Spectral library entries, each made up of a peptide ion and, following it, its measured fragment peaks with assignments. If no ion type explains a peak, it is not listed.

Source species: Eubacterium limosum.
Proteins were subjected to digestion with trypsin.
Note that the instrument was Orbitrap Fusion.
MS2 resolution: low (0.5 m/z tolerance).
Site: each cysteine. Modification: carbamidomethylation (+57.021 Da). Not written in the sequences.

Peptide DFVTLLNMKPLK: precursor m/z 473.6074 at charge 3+
```
m/z 235.08 intensiteit 150 [a2]
m/z 263.17 intensiteit 99 [b2]
m/z 362.32 intensiteit 85 [b3]
m/z 422.31 intensiteit 42 [y7++]
m/z 478.94 intensiteit 29 [y8++]
m/z 529.64 intensiteit 566 [y9++]
m/z 571.33 intensiteit 48 [b10-H2O++]
m/z 579.20 intensiteit 1000 [y10++]
m/z 689.29 intensiteit 34 [b6]
```
Conf.: confident, 99%

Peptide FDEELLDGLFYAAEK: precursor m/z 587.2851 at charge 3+
```
m/z 347.29 intensiteit 165 [y3]
m/z 364.76 intensiteit 281 [y6++]
m/z 418.17 intensiteit 166 [y4]
m/z 507.31 intensiteit 242 [y9++]
m/z 516.90 intensiteit 939 [b9++]
m/z 581.33 intensiteit 837 [y5]
m/z 634.36 intensiteit 388 [b5]
m/z 707.28 intensiteit 166 [b12++]
m/z 710.38 intensiteit 185 [y6-H2O]
m/z 728.37 intensiteit 1000 [y6]
m/z 729.49 intensiteit 492 [y6 M+1]
m/z 747.34 intensiteit 315 [b6]
m/z 749.48 intensiteit 358 [y13++]
m/z 862.45 intensiteit 154 [b7]
m/z 919.41 intensiteit 702 [b8]
m/z 920.45 intensiteit 153 [b8 M+1]
m/z 1032.55 intensiteit 303 [b9]
m/z 1033.55 intensiteit 168 [b9 M+1]
```
Conf.: confident, 99%